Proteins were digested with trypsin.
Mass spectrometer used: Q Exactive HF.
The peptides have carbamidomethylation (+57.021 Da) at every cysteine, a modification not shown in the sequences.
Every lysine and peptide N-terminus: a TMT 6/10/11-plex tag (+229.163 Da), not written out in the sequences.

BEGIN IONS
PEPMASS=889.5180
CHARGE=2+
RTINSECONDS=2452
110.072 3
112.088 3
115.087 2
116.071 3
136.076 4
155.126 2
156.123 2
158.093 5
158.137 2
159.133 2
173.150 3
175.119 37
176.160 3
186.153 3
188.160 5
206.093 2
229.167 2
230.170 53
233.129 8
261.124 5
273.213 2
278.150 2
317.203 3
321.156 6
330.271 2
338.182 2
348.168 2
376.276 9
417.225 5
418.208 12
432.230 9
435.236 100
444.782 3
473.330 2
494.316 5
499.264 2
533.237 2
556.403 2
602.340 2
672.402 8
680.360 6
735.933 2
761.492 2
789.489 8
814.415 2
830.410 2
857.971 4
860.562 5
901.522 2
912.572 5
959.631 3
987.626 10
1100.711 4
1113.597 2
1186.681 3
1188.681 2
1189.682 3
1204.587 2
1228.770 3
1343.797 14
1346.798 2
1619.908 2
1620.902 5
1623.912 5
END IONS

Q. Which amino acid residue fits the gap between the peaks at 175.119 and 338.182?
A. Gap: 163.063 | Match: tyrosine (Y) | Residue mass: 163.063

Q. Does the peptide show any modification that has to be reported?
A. Modifications to report: none.

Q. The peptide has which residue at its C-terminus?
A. Arginine [R].

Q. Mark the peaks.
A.
175.119	y1 +R
338.182	y2 +Y
435.236	y3 +P
1346.798	y9
317.203	b1 +S
432.230	b2 +D
789.489	b3 +K
987.626	b5 +VV
494.316	b5^2
1100.711	b6 +I
1228.770	b7 +Q
1343.797	b8 +D
672.402	b8^2
158.093	y1-NH3
321.156	y2-NH3
417.225	y3-H2O
418.208	y3-NH3
533.237	y4-NH3
761.492	a3
959.631	a5
233.129	int. PY-CO
261.124	int. PY
556.403	int. KVV
112.088	imm R-NH3
136.076	imm Y
230.170	intact tag

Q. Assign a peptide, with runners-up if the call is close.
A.
1. SDKVVIQDPYR [confident, 99%]

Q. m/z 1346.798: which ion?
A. The peak at m/z 1346.798 is the ion y9, which here means the last 9 residues (KVVIQDPYR), charge 1+.

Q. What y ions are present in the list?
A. y1, y2, y3 and y9.

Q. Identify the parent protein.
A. Titin (Ttn, A2ASS6), residues 17376 to 17386.

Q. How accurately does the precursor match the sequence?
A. theoretical_mz=889.5143; error=+4.2 ppm.